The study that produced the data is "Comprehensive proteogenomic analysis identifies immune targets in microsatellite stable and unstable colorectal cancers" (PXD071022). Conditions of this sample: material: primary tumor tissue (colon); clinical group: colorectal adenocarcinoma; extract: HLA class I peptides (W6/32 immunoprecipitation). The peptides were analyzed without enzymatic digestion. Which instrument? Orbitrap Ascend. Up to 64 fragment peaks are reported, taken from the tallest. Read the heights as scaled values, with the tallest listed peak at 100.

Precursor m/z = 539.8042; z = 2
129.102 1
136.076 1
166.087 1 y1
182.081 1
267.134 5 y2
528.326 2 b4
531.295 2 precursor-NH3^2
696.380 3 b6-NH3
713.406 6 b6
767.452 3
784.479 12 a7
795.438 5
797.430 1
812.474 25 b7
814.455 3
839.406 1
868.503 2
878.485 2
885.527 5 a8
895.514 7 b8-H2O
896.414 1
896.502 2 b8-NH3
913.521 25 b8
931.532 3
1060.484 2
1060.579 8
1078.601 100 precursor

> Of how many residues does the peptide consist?
The peptide is 9 residues long.

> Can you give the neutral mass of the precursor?
(m/z − 1.00728) × 2 = 1077.594 Da.

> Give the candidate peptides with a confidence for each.
RKKDGQVTF 0.99

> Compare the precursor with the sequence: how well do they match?
Against the calculated m/z of 539.8038, the error is +0.7 ppm.